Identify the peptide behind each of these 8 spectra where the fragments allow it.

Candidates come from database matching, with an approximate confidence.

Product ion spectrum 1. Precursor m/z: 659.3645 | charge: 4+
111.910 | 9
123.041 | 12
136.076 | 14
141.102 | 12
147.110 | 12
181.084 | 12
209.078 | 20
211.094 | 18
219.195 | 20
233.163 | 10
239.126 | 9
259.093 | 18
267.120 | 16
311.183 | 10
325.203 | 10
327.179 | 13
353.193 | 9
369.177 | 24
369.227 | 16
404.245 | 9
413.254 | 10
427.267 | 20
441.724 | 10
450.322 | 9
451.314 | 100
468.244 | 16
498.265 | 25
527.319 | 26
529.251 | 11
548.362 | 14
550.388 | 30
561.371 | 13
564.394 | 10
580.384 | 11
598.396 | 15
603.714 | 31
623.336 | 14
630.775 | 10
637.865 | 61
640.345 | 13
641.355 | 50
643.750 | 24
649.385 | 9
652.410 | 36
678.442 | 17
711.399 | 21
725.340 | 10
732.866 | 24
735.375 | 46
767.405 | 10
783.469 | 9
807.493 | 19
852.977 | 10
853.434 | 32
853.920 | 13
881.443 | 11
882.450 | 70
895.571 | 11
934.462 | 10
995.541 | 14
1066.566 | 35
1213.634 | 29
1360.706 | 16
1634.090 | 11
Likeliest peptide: [iTRAQ8plex]-SIDDFLAFFPAAEVEQVK[iTRAQ8plex]
Reliability: 0.99
Precursor neutral mass: 2633.429 Da
Order taken from the database: S1-D4, P10-V14
Assigned peaks: {"369.177": "internal PAAE", "404.245": "y4++", "451.314": "y1", "468.244": "internal PAAEV", "550.388": "y2", "637.865": "y9++", "678.442": "y3", "711.399": "y10++", "735.375": "b4", "807.493": "y4", "882.450": "b5", "995.541": "b6", "1066.566": "b7", "1213.634": "b8", "1360.706": "b9"}

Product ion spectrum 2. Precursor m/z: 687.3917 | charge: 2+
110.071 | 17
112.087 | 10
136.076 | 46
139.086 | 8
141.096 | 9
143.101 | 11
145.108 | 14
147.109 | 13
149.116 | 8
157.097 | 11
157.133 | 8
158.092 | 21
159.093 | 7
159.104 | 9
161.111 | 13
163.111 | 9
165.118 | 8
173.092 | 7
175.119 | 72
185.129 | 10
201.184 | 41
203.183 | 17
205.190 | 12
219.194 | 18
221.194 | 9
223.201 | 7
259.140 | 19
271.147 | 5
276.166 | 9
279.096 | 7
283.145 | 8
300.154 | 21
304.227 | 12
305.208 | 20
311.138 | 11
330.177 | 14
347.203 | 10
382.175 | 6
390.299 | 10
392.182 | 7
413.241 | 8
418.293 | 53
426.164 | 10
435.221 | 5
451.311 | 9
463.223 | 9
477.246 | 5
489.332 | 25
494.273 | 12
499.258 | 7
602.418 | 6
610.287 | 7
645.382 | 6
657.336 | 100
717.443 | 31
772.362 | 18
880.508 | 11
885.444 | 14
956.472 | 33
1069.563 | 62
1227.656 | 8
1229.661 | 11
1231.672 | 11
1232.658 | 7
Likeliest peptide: [iTRAQ8plex]-LALDYFATR
Reliability: 0.99
Precursor neutral mass: 1372.769 Da
Order taken from the database: none
Assigned peaks: {"112.087": "Imm-R-NH3", "136.076": "Imm-Y", "157.133": "internal AL-CO", "158.092": "y1-NH3", "173.092": "internal AT", "175.119": "y1", "185.129": "internal AL", "259.140": "y2-NH3", "276.166": "y2", "279.096": "internal DY", "283.145": "internal YF-CO", "300.154": "internal ALD", "311.138": "internal YF", "330.177": "y3-NH3", "347.203": "y3", "382.175": "internal YFA", "390.299": "a1", "392.182": "internal LDY", "418.293": "b1", "426.164": "internal DYF", "477.246": "y4-NH3", "489.332": "b2", "494.273": "y4", "602.418": "b3", "657.336": "y5", "717.443": "b4", "772.362": "y6", "880.508": "b5", "885.444": "y7", "956.472": "y8"}

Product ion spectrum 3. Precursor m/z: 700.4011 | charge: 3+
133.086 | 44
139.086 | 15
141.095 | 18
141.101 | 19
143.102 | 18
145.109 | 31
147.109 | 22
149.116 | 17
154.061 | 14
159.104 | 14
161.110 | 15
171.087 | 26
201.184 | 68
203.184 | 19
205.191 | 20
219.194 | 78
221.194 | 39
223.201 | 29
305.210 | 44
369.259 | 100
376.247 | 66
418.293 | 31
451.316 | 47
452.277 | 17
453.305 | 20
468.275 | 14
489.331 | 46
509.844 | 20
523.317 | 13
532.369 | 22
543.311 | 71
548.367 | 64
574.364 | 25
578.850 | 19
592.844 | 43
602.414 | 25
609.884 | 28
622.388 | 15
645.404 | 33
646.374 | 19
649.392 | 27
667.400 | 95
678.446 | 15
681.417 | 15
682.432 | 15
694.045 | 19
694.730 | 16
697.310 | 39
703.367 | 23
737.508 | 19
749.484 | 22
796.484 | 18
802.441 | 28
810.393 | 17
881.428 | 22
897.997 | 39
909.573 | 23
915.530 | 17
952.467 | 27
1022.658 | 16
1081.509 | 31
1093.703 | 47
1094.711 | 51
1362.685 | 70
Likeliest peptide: [iTRAQ8plex]-K[iTRAQ8plex]PAIEAALGAYC[Carbamidomethyl]AR
Reliability: 0.99
Precursor neutral mass: 2098.181 Da
Order taken from the database: P2-A3, G9-R14
Assigned peaks: {"305.210": "whole tag", "369.259": "b1++", "453.305": "b3++", "509.844": "b4++", "574.364": "b5++", "609.884": "b6++", "645.404": "b7++", "694.730": "p-NH3+++", "697.310": "y6", "737.508": "b1", "810.393": "y7", "881.428": "y8", "952.467": "y9", "1081.509": "y10", "1362.685": "y13"}

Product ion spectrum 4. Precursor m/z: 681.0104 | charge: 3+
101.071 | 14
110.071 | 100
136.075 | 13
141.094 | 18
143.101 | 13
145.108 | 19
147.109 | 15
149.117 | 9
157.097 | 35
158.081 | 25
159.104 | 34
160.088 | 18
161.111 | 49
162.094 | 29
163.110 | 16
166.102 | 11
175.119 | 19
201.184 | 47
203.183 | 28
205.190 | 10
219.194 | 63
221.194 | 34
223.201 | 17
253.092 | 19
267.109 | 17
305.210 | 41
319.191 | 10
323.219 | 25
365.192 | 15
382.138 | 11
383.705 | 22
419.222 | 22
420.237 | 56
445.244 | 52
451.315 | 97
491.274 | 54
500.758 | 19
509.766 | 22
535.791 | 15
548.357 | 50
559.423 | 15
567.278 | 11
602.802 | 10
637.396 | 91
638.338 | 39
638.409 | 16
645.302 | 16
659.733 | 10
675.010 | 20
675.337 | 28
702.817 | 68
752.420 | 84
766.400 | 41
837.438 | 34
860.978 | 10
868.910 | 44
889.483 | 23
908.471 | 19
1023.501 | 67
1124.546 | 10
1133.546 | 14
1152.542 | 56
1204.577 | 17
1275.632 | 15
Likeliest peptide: [iTRAQ8plex]-DAFQAADEHDWK[iTRAQ8plex]
Reliability: 0.99
Precursor neutral mass: 2040.009 Da
Order taken from the database: none
Assigned peaks: {"101.071": "Imm-Q", "110.071": "Imm-H", "253.092": "internal HD", "267.109": "internal EH", "305.210": "whole tag", "420.237": "b1", "445.244": "y4++", "451.315": "y1", "491.274": "b2", "500.758": "y5-H2O++", "509.766": "y5++", "567.278": "y6++", "602.802": "y7++", "637.396": "y2", "638.338": "b3", "645.302": "b9++", "675.010": "p-H2O+++", "675.337": "p-NH3+++", "702.817": "b10++", "752.420": "y3", "766.400": "b4", "837.438": "b5", "889.483": "y4", "908.471": "b6", "1023.501": "b7", "1124.546": "a8", "1133.546": "y6", "1152.542": "b8", "1204.577": "y7", "1275.632": "y8"}

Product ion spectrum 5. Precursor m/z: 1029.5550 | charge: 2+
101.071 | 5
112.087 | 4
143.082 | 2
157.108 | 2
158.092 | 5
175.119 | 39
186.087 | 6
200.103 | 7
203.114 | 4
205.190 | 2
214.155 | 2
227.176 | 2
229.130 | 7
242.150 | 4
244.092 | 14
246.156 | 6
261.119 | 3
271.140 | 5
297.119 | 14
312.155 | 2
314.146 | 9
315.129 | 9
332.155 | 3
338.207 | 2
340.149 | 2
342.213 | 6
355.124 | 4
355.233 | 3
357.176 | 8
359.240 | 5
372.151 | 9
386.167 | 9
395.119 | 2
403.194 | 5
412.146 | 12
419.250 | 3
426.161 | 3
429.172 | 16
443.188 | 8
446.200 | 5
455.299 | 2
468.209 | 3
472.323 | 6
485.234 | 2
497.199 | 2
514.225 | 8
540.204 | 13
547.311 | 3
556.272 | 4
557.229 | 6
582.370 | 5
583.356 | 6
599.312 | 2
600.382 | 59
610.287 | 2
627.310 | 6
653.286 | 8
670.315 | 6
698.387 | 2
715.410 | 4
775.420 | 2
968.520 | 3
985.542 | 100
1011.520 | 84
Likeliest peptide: [iTRAQ8plex]-NQVEQLGGEANYK[iTRAQ8plex]
Reliability: 0.45
Lower-ranked matches: [iTRAQ8plex]-EAVNASQELPLQEGLR (0.10); another sequence or form (0.45)
More than one sequence is compatible with the scan.
Precursor neutral mass: 2057.095 Da
Assigned peaks under the best match: {"101.071": "Imm-Q", "419.250": "b1", "547.311": "b2", "775.420": "b4", "985.542": "y6"}

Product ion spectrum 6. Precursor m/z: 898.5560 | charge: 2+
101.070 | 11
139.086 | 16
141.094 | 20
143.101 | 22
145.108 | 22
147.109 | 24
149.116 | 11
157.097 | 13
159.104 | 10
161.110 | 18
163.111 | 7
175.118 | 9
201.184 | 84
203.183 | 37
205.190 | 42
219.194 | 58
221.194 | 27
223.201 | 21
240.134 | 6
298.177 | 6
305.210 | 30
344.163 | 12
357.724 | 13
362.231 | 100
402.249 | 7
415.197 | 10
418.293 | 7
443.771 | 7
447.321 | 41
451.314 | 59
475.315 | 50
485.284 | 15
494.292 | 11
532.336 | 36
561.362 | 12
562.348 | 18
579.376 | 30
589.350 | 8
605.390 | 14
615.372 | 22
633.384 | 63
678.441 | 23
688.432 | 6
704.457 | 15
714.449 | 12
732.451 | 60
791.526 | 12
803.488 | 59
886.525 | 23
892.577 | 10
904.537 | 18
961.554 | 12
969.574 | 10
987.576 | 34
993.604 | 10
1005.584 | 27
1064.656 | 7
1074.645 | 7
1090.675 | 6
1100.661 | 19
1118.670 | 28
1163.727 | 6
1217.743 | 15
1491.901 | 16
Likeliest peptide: [iTRAQ8plex]-GLGTVATTLVQK[iTRAQ8plex]
Reliability: 0.99
Precursor neutral mass: 1795.097 Da
Order taken from the database: none
Assigned peaks: {"101.070": "Imm-Q", "305.210": "whole tag", "362.231": "b1", "447.321": "a2", "451.314": "y1", "475.315": "b2", "532.336": "b3", "561.362": "y2-H2O", "562.348": "y2-NH3", "579.376": "y2", "605.390": "a4", "615.372": "b4-H2O", "633.384": "b4", "678.441": "y3", "704.457": "a5", "732.451": "b5", "791.526": "y4", "803.488": "b6", "886.525": "b7-H2O", "892.577": "y5", "904.537": "b7", "987.576": "b8-H2O", "1005.584": "b8", "1064.656": "y7", "1090.675": "a9", "1100.661": "b9-H2O", "1118.670": "b9", "1163.727": "y8", "1217.743": "b10"}

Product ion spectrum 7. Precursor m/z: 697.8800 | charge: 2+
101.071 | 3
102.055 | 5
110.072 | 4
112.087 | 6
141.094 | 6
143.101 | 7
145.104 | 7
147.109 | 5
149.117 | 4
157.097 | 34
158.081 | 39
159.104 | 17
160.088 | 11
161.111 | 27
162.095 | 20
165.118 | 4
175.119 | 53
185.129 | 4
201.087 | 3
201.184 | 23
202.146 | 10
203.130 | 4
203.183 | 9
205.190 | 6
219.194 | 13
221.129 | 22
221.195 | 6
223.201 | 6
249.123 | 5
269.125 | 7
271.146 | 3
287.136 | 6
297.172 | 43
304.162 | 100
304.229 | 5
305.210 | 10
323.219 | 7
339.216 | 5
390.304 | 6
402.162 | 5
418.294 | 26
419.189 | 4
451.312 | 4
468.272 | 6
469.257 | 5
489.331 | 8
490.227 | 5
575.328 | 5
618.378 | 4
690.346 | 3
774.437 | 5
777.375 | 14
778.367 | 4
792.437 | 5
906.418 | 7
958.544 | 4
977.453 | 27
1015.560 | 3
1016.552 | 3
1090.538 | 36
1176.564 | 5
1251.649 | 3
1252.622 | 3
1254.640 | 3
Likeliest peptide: [iTRAQ8plex]-LAESSLADER
Reliability: 0.99
Precursor neutral mass: 1393.745 Da
Order taken from the database: none
Assigned peaks: {"102.055": "Imm-E", "112.087": "Imm-R-NH3", "175.119": "y1", "287.136": "y2-NH3", "304.162": "y2", "390.304": "a1", "402.162": "y3-NH3", "418.294": "b1", "419.189": "y3", "489.331": "b2", "490.227": "y4", "618.378": "b3", "690.346": "y6", "774.437": "b5-H2O", "777.375": "y7", "792.437": "b5", "906.418": "y8", "958.544": "b7-H2O", "977.453": "y9"}

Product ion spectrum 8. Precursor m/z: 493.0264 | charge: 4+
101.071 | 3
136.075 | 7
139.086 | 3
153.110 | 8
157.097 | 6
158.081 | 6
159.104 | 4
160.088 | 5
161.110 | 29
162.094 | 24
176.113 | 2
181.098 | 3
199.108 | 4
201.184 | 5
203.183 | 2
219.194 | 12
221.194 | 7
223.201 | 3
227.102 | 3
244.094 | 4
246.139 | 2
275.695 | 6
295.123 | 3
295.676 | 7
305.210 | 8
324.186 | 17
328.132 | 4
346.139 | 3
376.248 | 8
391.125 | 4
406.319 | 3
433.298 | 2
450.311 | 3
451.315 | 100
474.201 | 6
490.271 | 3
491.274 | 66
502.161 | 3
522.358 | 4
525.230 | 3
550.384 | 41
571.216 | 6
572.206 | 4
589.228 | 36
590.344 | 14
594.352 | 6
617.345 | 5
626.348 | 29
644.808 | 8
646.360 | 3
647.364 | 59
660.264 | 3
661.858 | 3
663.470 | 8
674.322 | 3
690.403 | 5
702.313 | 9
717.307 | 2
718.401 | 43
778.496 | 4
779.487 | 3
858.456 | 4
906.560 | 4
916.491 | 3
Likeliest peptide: [iTRAQ8plex]-ADVGAPTM[Oxidation]QDLVK[iTRAQ8plex]
Reliability: 0.99
Precursor neutral mass: 1968.076 Da
Order taken from the database: P6-T7
Assigned peaks: {"101.071": "Imm-Q", "157.097": "internal VG", "181.098": "internal PT-H2O", "199.108": "internal PT", "244.094": "internal QD", "275.695": "y2++", "305.210": "whole tag", "328.132": "internal PTM[Oxidation]-H2O", "346.139": "internal PTM[Oxidation]", "376.248": "b1", "391.125": "internal M[Oxidation]QD", "451.315": "y1", "474.201": "internal PTM[Oxidation]Q", "491.274": "b2", "550.384": "y2", "589.228": "internal PTM[Oxidation]QD", "590.344": "b3", "594.352": "y8-CH4SO++", "617.345": "y8-H2O++", "626.348": "y8++", "647.364": "b4", "661.858": "y9++", "663.470": "y3", "690.403": "a5", "702.313": "internal PTM[Oxidation]QDL", "718.401": "b5", "778.496": "y4", "906.560": "y5", "916.491": "b7"}

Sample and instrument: The sample under study is from Phaeodactylum tricornutum. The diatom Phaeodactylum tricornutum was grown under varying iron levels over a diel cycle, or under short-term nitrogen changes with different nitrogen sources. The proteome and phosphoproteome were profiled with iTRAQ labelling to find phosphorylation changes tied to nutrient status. Digestion enzyme: trypsin. For these measurements the instrument was LTQ Orbitrap Velos.